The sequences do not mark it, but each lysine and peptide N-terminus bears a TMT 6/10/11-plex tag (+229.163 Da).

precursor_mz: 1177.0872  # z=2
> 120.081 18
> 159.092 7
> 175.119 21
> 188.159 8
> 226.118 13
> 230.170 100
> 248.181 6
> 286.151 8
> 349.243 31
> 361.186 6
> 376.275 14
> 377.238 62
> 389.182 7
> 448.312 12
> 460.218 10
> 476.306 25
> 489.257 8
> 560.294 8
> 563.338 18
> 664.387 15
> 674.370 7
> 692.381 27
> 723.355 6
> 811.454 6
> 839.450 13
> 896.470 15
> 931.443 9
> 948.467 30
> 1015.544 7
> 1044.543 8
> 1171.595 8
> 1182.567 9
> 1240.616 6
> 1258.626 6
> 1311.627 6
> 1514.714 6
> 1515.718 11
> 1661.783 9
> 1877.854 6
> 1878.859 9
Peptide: FVSEFGFQSFPGAYAWQR
Certainty: 0.99
Modifications: only the fixed ones
Chemical formula: C111[13C]4H154N25[15N]O28
Monoisotopic mass: 2352.1530 Da
Backbone bonds with an ion: 13 of 17
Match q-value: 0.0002
Protein's organism: Drosophila melanogaster
Precursor neutral mass: 2352.160 Da
Fragment ions:
120.081	immonium F
159.092	immonium W
175.119	y_1
226.118	internal PGA
230.170	cleaved tag
286.151	y_2-NH3
349.243	a_1
377.238	b_1
389.182	internal SFPG
448.312	a_2
460.218	internal QSFP
476.306	b_2
489.257	y_3
560.294	y_4
563.338	b_3
664.387	a_4
674.370	b_4-H2O
692.381	b_4
723.355	y_5
811.454	a_5
839.450	b_5
896.470	b_6
931.443	y_8-NH3
948.467	y_8
1171.595	b_8
1182.567	y_10
1240.616	b_9-H2O
1258.626	b_9
1514.714	y_13
1515.718	y_13 M+1
1661.783	y_14
1877.854	y_16
1878.859	y_16 M+1

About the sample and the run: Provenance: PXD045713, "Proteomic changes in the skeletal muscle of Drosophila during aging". The sample was taken from Drosophila melanogaster. Thoraces (50 per sample) homogenised in 8 M urea, LysC/trypsin digestion, TMT 10-plex labelling, pooled, basic pH reverse-phase fractionation, acidic pH C18 nanoLC-MS/MS on Orbitrap Fusion, data-dependent HCD. Proteins were cut into peptides with trypsin. Acquisition: HCD on Orbitrap Fusion.